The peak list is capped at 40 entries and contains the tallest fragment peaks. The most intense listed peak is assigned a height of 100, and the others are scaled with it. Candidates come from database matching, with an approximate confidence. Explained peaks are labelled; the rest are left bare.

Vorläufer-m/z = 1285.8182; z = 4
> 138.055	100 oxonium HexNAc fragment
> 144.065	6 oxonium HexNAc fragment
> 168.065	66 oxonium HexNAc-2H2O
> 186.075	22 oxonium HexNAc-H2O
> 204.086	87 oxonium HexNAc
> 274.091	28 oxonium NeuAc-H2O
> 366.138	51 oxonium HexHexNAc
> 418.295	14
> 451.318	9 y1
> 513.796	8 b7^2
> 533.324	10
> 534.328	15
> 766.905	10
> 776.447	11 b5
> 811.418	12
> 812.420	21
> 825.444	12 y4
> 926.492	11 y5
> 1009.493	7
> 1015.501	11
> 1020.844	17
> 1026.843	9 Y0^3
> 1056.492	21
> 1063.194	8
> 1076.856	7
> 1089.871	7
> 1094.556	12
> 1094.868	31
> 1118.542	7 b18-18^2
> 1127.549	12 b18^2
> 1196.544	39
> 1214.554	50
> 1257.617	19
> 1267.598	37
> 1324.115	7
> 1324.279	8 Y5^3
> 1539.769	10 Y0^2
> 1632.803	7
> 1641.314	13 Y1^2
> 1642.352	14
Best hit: [TMTpro]-DGSIVIHNLDYSDN[Glycan:HexNAc4Hex5Fuc1NeuAc1]GTFTC[Carbamidomethyl]DVK[TMTpro] as its M+2 isotope (confidence 90%)
Molecular formula: C200[13C]14H339N35[15N]4O102S | Backbone bonds with an ion: 5 of 21 | From protein: Myelin protein P0 (MPZ, P25189) | Measured neutral mass: 5139.244 Da (M+2 peak) | Residues the ladder does not order: D1-V5, I6-H7, N8-F17, C19-V21

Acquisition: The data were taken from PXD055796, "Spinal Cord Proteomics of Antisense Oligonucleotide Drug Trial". Organism(s): Homo sapiens. Experimental condition: run type: fraction series; material: spinal cord tissue; extract: high-pH reversed-phase peptide fraction; fraction: 60. For digestion, trypsin was used. Peptides were fragmented with HCD and the spectra were recorded on Orbitrap Astral.